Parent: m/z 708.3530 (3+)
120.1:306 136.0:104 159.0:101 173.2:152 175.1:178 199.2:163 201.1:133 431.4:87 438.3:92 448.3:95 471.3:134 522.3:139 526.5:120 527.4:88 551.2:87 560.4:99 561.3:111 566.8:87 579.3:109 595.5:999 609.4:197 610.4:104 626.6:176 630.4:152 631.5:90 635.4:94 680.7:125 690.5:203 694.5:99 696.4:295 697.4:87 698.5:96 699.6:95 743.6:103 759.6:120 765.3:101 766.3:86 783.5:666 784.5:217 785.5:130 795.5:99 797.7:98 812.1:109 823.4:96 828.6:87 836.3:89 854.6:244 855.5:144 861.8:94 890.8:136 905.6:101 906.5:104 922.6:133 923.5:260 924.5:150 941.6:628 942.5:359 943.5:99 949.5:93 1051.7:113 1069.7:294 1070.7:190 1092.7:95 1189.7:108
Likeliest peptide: LSGSSFFQSLQSASSSSLFR (0.99)
Modified residues: none | Monoisotopic mass: 2122.0331 Da | Matched intensity: 48% | Cleavages seen: 9 of 19 | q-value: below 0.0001 | Source protein: Eukaryotic translation initiation factor 2A (TGME49_204160, S8GDZ2) | Position in protein: 1000-1019 | Observed mass: 2122.037 Da
Matched peaks:
120.1 306 imm. F
136.0 104 unassigned
159.0 101 unassigned
173.2 152 a2 or b4^2+
175.1 178 y1
199.2 163 unassigned
201.1 133 b2
431.4 87 unassigned
438.3 92 unassigned
448.3 95 unassigned
471.3 134 y9^2+ or b9^2+
522.3 139 y4
526.5 120 unassigned
527.4 88 unassigned
551.2 87 unassigned
560.4 99 unassigned
561.3 111 b6-H2O
566.8 87 unassigned
579.3 109 b6
595.5 999 unassigned
609.4 197 y5
610.4 104 y5 isotope
626.6 176 b12-H2O^2+ or y12-H2O^2+
630.4 152 unassigned
631.5 90 unassigned
635.4 94 y12^2+ or b12^2+
680.7 125 unassigned
690.5 203 unassigned
694.5 99 unassigned
696.4 295 y6
697.4 87 y6 isotope
698.5 96 unassigned
699.6 95 unassigned
743.6 103 unassigned
759.6 120 unassigned
765.3 101 unassigned
766.3 86 unassigned
783.5 666 y7
784.5 217 y7 isotope
785.5 130 unassigned
795.5 99 unassigned
797.7 98 unassigned
812.1 109 unassigned
823.4 96 unassigned
828.6 87 unassigned
836.3 89 unassigned
854.6 244 y8 or b8
855.5 144 unassigned
861.8 94 unassigned
890.8 136 unassigned
905.6 101 unassigned
906.5 104 unassigned
922.6 133 unassigned
923.5 260 b9-H2O or y9-H2O
924.5 150 unassigned
941.6 628 y9
942.5 359 y9 isotope
943.5 99 unassigned
949.5 93 unassigned
1051.7 113 unassigned
1069.7 294 y10
1070.7 190 y10 isotope
1092.7 95 unassigned
1189.7 108 unassigned

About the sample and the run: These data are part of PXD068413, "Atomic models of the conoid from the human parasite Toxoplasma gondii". The sample was obtained from Toxoplasma gondii. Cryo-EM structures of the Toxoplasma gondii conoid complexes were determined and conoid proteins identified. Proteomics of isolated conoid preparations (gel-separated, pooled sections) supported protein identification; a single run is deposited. Digestion of the proteins employed trypsin. The instrument was Orbitrap Eclipse. MS2 resolution: low (0.5 m/z tolerance).